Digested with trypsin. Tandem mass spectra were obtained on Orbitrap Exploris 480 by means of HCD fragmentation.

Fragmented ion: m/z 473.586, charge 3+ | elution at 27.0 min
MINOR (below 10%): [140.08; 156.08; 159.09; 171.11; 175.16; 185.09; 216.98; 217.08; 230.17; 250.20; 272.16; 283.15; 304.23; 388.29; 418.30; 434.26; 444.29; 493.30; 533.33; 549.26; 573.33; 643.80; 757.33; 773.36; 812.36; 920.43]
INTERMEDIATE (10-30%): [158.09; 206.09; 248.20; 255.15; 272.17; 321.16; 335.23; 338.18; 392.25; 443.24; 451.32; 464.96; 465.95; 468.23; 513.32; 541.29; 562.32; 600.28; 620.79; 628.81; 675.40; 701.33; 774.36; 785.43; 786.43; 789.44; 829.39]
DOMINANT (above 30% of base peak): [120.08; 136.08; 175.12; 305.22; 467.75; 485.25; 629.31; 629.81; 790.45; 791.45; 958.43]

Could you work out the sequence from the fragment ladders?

Since the precursor at m/z 473.586 has charge 3+, its neutral mass is 1417.736 Da.

We read the y series from the C-terminus, starting from water plus a proton (19.018):
y1 175.12: +156.10 = R
y2 338.18: +163.06 = Y
y3 485.25: +147.07 = F
y4 600.28: +115.03 = D
y5 701.33: +101.05 = T
y6 829.39: +128.06 = Q
y7 958.43: +129.04 = E
The last y ion falls 460.31 short of MH+, which corresponds to R with the terminal +304.21

With a calculated mass of 1417.727 Da, (tmtpro)-REQTDFYR is the matched peptide.

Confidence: 99%
Peaks accounted for: {"175.12": "y1", "338.18": "y2", "485.25": "y3", "600.28": "y4", "701.33": "y5", "829.39": "y6", "958.43": "y7", "467.75": "b5++", "541.29": "b6++", "158.09": "y1-NH3", "321.16": "y2-NH3", "468.23": "y3-NH3", "812.36": "y6-NH3", "573.33": "b2-NH3", "217.08": "TD internal", "120.08": "immonium F", "136.08": "immonium Y", "305.22": "cleaved tag"}